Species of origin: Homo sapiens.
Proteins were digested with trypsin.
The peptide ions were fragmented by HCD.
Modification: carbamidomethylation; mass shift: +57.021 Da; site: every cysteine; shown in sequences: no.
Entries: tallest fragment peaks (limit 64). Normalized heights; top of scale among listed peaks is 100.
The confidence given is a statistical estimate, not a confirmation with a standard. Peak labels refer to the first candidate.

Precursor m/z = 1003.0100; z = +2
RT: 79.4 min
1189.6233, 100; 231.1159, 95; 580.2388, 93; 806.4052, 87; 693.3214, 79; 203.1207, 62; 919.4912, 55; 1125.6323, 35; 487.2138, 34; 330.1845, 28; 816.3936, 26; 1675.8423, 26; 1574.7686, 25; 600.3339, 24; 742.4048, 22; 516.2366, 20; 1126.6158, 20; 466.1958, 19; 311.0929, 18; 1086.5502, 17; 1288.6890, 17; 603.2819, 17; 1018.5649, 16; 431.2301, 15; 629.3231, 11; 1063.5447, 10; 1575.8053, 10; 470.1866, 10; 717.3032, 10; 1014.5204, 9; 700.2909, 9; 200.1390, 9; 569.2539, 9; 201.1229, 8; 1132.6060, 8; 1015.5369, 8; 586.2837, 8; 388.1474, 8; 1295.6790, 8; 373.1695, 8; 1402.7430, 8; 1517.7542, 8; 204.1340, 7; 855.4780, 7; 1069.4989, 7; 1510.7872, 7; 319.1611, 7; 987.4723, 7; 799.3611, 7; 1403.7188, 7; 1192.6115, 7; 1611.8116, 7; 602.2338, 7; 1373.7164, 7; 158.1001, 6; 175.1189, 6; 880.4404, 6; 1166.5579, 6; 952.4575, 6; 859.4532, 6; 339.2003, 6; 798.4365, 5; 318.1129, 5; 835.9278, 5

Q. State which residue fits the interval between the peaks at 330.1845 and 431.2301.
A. With a residue mass of 101.0477, threonine (T) matches the gap of 101.0456.

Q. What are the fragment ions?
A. 204.1340 y2; 319.1611 y3; 466.1958 y4; 580.2388 y5; 693.3214 y6; 806.4052 y7; 919.4912 y8; 1018.5649 y9; 1132.6060 y10; 1189.6233 y11; 1288.6890 y12; 1402.7430 y13; 1517.7542 y14; 1574.7686 y15; 1675.8423 y16; 231.1159 b2; 330.1845 b3; 431.2301 b4; 603.2819 b6; 816.3936 b8; 629.3231 y6-CH4SO; 742.4048 y7-CH4SO; 1125.6323 y11-CH4SO; 1510.7872 y15-CH4SO; 700.2909 b7-NH3; 799.3611 b8-NH3; 1069.4989 b11-NH3; 1295.6790 b13-NH3; 203.1207 a2; 201.1229 int(VT); 373.1695 int(VTGD); 388.1474 int(TGDN)

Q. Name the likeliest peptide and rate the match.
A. MVVTGDNVGNVILLNM(ox)DGK 0.99

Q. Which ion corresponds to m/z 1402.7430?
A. The peak at m/z 1402.7430 is assigned to y13, which represents the last 13 residues (NVGNVILLNMDGK), charge 1+.

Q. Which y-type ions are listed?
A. y2, y3, y4, y5, y6, y7, y8, y9, y10, y11, y12, y13, y14, y15 and y16.

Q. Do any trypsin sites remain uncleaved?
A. Missed cleavages: none.